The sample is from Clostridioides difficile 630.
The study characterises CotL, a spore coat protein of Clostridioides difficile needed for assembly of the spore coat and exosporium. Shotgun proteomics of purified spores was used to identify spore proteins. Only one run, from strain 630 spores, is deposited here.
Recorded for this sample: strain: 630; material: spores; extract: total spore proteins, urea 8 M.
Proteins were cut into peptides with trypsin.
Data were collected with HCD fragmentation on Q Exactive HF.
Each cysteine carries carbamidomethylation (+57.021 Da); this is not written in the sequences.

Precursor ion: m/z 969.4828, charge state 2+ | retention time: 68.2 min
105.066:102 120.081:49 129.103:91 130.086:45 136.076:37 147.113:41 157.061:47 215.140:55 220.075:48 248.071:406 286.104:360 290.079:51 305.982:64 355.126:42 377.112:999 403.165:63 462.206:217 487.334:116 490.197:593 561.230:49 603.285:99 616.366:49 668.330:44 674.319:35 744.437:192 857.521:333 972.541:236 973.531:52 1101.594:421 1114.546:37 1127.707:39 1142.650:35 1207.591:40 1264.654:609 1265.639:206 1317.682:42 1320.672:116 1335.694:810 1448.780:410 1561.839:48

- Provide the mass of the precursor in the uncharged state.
  (m/z − 1.00728) × 2 = 1936.951 Da.

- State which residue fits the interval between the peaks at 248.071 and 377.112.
  Spacing 129.041 -> glutamate (E), residue mass 129.043.

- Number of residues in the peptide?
  Peptide length = 17 residues.

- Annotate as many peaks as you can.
  y1 +K 147.113 | y4 +AIR 487.334 | y7 +GAE 744.437 | y8 +L 857.521 | y9 +D 972.541 | y10 +E 1101.594 | y11 +Y 1264.654 | y12 +A 1335.694 | y13 +I 1448.780 | b2 +SC 248.071 | b3 +E 377.112 | b4 +I 490.197 | b5 +I 603.285 | b6 +A 674.319 | y1-H2O 129.103 | y1-NH3 130.086 | y12-H2O 1317.682 | a2 220.075 | a4 462.206 | internal CE 290.079 | internal CEI 403.165 | imm Y 136.076

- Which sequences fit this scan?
  SCEIIAYEDLGAEAIRK
Certainty: 99%

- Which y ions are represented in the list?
  y1, y4, y7, y8, y9, y10, y11, y12 and y13.

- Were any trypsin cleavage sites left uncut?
  Yes: after R16 (1 in all).

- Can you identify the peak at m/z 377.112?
  What appears at m/z 377.112 is b3, namely the first 3 residues (SCE), charge 1+.

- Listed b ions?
  b2, b3, b4, b5 and b6.